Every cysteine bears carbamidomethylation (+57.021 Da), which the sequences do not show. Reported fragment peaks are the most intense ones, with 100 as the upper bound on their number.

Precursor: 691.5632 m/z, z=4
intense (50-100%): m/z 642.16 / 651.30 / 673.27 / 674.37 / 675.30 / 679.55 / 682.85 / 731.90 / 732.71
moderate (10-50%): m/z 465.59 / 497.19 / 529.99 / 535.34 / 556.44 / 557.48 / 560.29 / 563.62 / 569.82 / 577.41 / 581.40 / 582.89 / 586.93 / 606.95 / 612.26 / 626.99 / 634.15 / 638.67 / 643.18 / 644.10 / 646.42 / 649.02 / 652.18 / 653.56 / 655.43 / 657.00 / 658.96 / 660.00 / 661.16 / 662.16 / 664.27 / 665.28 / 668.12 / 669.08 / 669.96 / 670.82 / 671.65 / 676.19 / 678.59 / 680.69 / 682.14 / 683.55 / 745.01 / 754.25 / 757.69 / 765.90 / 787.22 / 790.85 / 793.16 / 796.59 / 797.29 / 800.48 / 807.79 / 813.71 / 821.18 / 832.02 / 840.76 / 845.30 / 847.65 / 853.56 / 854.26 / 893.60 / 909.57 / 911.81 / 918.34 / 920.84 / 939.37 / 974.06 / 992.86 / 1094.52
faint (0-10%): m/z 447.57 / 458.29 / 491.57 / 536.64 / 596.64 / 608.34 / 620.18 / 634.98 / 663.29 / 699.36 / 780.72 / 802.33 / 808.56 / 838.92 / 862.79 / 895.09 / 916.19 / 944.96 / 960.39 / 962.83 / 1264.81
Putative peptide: SSRPAGDEEENEDADTNGVSGGAAATKK - almost certain
PTMs: none
Chemical formula: C108H175N35O50
Matched intensity: 20%
Bonds covered: 8 of 27
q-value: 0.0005
From protein: Cytoplasmic dynein 2 heavy chain 1 (Tb11.02.0030, Q386R7)
Measured neutral mass: 2762.224 Da
Residues whose order the peaks leave open: S1-E8, D15-G21, G22-A24, A25-K28
Fragment assignments:
447.57 → y(4)
646.42 → y(7)
638.67 → y(14) 2+
674.37 → y(15) 2+
731.90 → y(16) 2+
796.59 → y(17) 2+
853.56 → y(18) 2+
800.48 → b(8)
529.99 → b(10) 2+
586.93 → b(11) 2+
651.30 → b(12) 2+

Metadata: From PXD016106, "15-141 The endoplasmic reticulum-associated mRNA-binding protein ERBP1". The analysed material came from Trypanosoma brucei. The study characterises the Trypanosoma brucei ER-associated mRNA-binding protein ERBP1. Proteins co-purifying with TAP-tagged ERBP1 from bloodstream-form cells were identified by LC-MS in three independent experiments, with TAP-GFP cell lines as control. Sample conditions: material: bloodstream-form cells, affinity-purified protein complexes; extract: tandem affinity purification eluate. Protease for the digest: trypsin. Measured on LTQ Orbitrap (CID). Fragment masses are of low resolution, good to about 0.5 m/z.